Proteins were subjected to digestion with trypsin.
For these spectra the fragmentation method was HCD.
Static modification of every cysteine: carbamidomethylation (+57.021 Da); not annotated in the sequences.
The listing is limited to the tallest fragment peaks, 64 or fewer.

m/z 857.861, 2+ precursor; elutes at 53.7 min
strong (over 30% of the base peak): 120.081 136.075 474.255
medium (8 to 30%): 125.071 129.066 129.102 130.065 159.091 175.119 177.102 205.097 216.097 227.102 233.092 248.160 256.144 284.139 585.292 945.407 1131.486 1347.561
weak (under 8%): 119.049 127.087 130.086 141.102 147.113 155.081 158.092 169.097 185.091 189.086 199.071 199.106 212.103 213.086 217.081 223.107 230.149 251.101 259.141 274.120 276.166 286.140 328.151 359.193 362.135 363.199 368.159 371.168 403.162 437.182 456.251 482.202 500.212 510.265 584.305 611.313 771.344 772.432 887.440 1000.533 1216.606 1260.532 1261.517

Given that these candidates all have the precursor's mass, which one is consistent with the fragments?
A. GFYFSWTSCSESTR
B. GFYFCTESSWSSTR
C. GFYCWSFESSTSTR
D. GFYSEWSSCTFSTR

Choice D, GFYSEWSSCTFSTR. The matched b and y ions number 6 for A, 6 for B, 6 for C and 12 for D.

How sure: near certain, 99%
Labelled peaks: 136.075: imm. Y, 120.081: imm. F, 945.407: y8, 159.091: imm. W, 177.102: a2, 1131.486: y9, 175.119: y1, 205.097: b2, 1347.561: y11, 233.092: internal-YS-H2O, 1260.532: y10, 771.344: y6, 363.199: y3, 251.101: internal-YS, 199.071: internal-SE-H2O, 217.081: internal-SE, 158.092: y1-NH3, 276.166: y2, 223.107: internal-YS-CO, 611.313: y5, 510.265: y4, 274.120: internal-WS, 368.159: b3, 403.162: internal-SEW, 189.086: internal-ST, 437.182: b4-H2O, 259.141: y2-NH3
Another precursor seems to contribute: TNPWSELDGLQPETK (2+, m/z 857.92): 147.113: y1, 216.097: b2, 248.160: y2, 474.255: y4, 887.440: y8, 1000.533: y9, 1216.606: y11